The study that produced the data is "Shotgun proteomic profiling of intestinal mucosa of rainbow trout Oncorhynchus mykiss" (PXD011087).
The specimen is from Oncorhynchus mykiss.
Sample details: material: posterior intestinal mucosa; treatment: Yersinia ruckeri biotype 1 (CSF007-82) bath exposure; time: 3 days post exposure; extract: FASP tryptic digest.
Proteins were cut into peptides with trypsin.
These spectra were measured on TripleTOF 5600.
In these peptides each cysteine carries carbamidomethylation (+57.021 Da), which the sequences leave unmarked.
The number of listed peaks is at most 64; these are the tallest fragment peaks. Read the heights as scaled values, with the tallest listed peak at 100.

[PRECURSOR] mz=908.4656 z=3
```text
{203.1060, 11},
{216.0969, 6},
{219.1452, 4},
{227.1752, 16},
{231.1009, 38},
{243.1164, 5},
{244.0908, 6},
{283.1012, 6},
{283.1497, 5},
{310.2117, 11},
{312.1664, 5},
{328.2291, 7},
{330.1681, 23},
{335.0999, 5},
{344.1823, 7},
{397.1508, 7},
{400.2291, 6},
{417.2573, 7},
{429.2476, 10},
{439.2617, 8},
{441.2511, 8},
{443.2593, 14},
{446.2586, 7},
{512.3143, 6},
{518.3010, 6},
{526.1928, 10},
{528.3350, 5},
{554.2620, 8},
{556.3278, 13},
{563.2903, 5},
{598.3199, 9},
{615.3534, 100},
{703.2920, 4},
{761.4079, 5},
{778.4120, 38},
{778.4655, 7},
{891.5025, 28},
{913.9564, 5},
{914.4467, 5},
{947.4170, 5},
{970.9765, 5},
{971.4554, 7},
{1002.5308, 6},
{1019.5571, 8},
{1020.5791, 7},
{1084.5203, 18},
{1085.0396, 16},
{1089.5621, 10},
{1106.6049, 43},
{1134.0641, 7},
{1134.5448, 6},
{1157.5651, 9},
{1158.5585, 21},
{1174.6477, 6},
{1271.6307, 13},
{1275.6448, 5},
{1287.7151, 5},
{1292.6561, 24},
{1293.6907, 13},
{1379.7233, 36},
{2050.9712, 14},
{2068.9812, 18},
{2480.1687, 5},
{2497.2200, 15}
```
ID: LITEVVQNGNEFSWSQLYPTNKR
Confidence in the match: 0.99
Modifications: none
Explained intensity: 66%
Cleavages seen: 16 of 22
Precursor neutral mass: 2722.375 Da
Annotation: {"internal SQ": 216.0969, "b2": 227.1752, "internal NE": 244.0908, "b3-H2O": 310.2117, "b3": 328.2291, "internal TEV": 330.1681, "internal ITE": 344.1823, "y3-NH3": 400.2291, "y3": 417.2573, "b4-H2O": 439.2617, "y7++": 446.2586, "y4": 518.3010, "a5": 528.3350, "b5": 556.3278, "y5-NH3": 598.3199, "y5": 615.3534, "y6-NH3": 761.4079, "y6": 778.4120, "y7": 891.5025, "y15++": 913.9564, "y16++": 970.9765, "y8-NH3": 1002.5308, "y8": 1019.5571, "y18++": 1084.5203, "y9-NH3": 1089.5621, "y9": 1106.6049, "y19++": 1134.0641, "y10-NH3": 1275.6448, "y10": 1292.6561, "y11": 1379.7233, "y17-H2O": 2050.9712, "y17": 2068.9812, "y21-NH3": 2480.1687, "y21": 2497.2200}